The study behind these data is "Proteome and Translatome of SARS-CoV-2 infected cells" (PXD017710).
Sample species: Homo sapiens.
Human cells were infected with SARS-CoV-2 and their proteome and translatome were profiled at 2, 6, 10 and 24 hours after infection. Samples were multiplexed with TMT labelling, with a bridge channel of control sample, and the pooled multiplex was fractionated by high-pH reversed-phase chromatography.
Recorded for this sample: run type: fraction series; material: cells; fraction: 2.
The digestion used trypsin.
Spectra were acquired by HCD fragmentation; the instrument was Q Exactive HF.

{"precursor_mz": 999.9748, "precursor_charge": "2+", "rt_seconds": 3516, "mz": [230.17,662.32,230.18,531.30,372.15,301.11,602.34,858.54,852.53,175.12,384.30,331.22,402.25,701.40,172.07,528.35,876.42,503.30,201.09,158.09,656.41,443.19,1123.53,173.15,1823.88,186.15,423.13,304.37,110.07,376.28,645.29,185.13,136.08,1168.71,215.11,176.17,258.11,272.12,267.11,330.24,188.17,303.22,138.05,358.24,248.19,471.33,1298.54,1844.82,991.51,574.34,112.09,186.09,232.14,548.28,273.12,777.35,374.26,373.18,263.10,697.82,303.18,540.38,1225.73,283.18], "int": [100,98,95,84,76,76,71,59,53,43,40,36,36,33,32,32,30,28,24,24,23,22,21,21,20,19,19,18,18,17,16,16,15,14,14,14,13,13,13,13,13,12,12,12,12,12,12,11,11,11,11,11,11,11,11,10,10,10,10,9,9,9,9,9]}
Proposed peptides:
- (tmt)-TAEAVC(cam)FDVDNGTSAGR	0.99
Molecular formula: C79[13C]4H132N23[15N]O31S | Intensity explained: 47% | Backbone bonds with an ion: 12 of 16 | Protein: Isoform 9 of 3',5'-cyclic-AMP phosphodiesterase 4D (PDE4D, Q08499-10) | Precursor neutral mass: 1997.935 Da | Order not fixed by the main ion series: C6-D8, G12-S14
Peak assignments:
* 175.12 = y1
* 232.14 = y2
* 303.18 = y3
* 548.28 = y6
* 662.32 = y7
* 777.35 = y8
* 876.42 = y9
* 1298.54 = y12
* 331.22 = b1
* 402.25 = b2
* 531.30 = b3
* 602.34 = b4
* 701.40 = b5
* 1123.53 = b8
* 158.09 = y1-NH3
* 215.11 = y2-NH3
* 373.18 = y4-NH3
* 645.29 = y7-NH3
* 303.22 = a1
* 374.26 = a2
* 503.30 = a3
* 574.34 = a4
* 272.12 = int. AEA
* 273.12 = int. NGT
* 423.13 = int. C(cam)FD
* 112.09 = immonium R-NH3
* 230.17 = intact tag